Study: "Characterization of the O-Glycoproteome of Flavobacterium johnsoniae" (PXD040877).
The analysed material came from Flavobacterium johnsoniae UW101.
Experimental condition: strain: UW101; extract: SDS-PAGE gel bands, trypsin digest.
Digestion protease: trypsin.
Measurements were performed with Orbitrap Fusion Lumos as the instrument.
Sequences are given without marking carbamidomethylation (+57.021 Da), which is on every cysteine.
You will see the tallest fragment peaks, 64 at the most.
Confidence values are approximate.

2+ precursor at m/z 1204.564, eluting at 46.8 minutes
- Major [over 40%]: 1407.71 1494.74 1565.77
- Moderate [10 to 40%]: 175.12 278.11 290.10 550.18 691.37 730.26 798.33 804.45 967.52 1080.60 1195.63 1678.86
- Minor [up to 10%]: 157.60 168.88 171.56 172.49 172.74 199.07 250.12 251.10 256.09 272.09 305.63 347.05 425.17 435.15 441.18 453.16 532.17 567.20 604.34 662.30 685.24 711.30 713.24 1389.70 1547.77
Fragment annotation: 175.12 is y1+ | 604.34 is y5+ | 691.37 is y6+ | 804.45 is y7+ | 967.52 is y8+ | 1080.60 is y9+ | 1195.63 is y10+ | 1407.71 is y12+ | 1494.74 is y13+ | 1565.77 is y14+ | 1678.86 is y15+ | 290.10 is b3+ | 453.16 is b4+ | 567.20 is b5+ | 730.26 is b6+ | 1389.70 is y12-H2O+ | 1547.77 is y14-H2O+ | 272.09 is b3-H2O+ | 435.15 is b4-H2O+ | 550.18 is b5-NH3+ | 713.24 is b6-NH3+ | 425.17 is a4+ | 250.12 is internal YN-CO | 278.11 is internal YN | 441.18 is internal YNY
Best hit: SSDYNYLASPDDIYLSTSQIR [99%]
Modifications: none
Molecular formula: C105H158N26O39
Monoisotopic mass: 2407.1179 Da
Explained intensity: 86%
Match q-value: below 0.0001
Protein: Transcription termination factor Rho (rho, A5FAW0)
Protein positions: 256-276
Species: Flavobacterium johnsoniae
Measured neutral mass: 2407.113 Da
Order taken from the database: S1-D3, P10-D11, T17-I20